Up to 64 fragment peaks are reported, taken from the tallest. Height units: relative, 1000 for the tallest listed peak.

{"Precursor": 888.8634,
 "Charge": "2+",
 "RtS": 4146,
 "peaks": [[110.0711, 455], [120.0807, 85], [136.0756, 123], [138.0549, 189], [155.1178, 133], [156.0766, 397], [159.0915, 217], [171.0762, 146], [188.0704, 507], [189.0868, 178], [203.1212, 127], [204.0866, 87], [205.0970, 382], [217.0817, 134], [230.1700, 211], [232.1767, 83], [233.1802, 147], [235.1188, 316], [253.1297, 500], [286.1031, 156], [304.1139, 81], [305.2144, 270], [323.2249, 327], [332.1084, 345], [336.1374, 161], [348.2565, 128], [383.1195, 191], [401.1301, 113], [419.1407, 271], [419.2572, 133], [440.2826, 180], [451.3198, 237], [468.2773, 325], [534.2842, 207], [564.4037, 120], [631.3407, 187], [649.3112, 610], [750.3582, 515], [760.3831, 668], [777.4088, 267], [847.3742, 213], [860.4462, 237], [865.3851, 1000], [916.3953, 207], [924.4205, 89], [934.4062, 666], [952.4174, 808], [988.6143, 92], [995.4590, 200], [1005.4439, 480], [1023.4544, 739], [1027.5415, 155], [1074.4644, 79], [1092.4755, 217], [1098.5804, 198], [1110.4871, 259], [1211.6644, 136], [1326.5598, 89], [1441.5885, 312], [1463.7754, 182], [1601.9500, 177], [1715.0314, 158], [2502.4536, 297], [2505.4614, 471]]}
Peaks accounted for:
| m/z | ion |
|---|---|
| 205.0970 | y1 +W |
| 336.1374 | y2 +M |
| 419.2572 | b1 +(+304.21)-N |
| 534.2842 | b2 +D |
| 649.3112 | b3 +D |
| 750.3582 | b4 +T |
| 865.3851 | b5 +D |
| 952.4174 | b6 +S |
| 1023.4544 | b7 +A |
| 1110.4871 | b8 +S |
| 1326.5598 | b10 +TD |
| 1441.5885 | b11 +D |
| 847.3742 | b5-H2O |
| 934.4062 | b6-H2O |
| 1005.4439 | b7-H2O |
| 1092.4755 | b8-H2O |
| 924.4205 | a6 |
| 995.4590 | a7 |
| 171.0762 | internal-ST-H2O |
| 189.0868 | internal-ST |
| 217.0817 | internal-DT |
| 286.1031 | internal-TDS-H2O |
| 304.1139 | internal-TDS |
| 332.1084 | internal-DDT |
| 419.1407 | internal-DTDS |
| 159.0915 | Imm-W |
| 305.2144 | tag ion |
Candidates, best first:
* (+304.21)-NDDTDSASTDDMW | 99%
Modified residues: a TMTpro tag on the N-terminus | Precursor error: +0.3 ppm | Matched intensity: 51% | Source protein: Protein phosphatase 1A (Ppm1a, P20650) | Protein's organism: Rattus norvegicus | Precursor neutral mass: 1775.712 Da

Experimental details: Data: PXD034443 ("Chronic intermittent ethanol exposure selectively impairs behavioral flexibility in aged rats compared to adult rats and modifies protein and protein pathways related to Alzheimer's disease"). The sample analysed here came from Rattus norvegicus. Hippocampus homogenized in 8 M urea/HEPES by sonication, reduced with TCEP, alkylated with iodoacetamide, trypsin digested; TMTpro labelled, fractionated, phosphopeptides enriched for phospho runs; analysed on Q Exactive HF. The sample: material: hippocampus; time: aged (70 weeks old at start); tmt mix: ethanol gavage and water gavage rats; fraction: 21. Proteolysis: trypsin. MS/MS acquired on Q Exactive HF.